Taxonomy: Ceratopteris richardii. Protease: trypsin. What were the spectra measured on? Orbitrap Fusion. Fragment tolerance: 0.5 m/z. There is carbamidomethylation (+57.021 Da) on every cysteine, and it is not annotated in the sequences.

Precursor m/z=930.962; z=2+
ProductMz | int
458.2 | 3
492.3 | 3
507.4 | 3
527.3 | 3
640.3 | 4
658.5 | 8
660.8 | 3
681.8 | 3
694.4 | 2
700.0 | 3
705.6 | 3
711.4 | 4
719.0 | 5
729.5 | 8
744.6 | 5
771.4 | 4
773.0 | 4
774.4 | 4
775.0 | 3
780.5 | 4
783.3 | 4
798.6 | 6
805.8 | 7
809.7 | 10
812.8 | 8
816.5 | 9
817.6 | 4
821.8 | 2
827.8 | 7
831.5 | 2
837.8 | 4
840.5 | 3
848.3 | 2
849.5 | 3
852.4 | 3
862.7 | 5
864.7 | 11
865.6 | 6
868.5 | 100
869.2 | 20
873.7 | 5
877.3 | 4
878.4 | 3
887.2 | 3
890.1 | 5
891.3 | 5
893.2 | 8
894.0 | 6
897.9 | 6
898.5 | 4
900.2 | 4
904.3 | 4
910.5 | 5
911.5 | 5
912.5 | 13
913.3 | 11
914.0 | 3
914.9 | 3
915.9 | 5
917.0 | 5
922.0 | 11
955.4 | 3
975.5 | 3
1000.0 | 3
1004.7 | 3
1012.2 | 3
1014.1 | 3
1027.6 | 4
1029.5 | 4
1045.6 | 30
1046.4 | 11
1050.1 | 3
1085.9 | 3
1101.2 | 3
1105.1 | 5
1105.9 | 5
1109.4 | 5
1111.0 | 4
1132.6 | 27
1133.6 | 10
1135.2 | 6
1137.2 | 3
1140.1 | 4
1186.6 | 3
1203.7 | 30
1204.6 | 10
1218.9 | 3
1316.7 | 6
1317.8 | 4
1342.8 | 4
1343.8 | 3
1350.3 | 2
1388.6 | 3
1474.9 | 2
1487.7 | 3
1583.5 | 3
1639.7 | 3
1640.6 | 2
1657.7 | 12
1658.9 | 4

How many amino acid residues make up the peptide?
19 residues in total.

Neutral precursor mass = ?
The value is 1859.909 Da, the product of (m/z − 1.00728) and 2.

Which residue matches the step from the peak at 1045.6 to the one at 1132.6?
Peak-to-peak difference 87.0; matches serine (S), residue mass 87.0.

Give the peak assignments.
1045.6 y10; 1203.7 y12; 1132.6 y11; 1657.7 b17; 922.0 parent-18^2; 1046.4 y10 M+1; 1133.6 y11 M+1; 1204.6 y12 M+1; 816.5 b9; 658.5 b7; 729.5 b8; 1316.7 y13; 798.6 b9-18; 1317.8 y13 M+1; 711.4 b8-18; 1342.8 b14; 817.6 b9 M+1; 1027.6 y10-18; 640.3 b7-18; 1186.6 y12-17; 1343.8 b14 M+1; 527.3 b6-18; 705.6 y7; 1474.9 y15

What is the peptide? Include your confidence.
SLADSAIASPENSVSEVGK - confident

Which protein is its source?
Phospholipase A-2-activating protein (KP509_31G024400, A0A8T2QY97), residues 737 to 755.

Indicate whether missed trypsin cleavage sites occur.
The peptide contains none.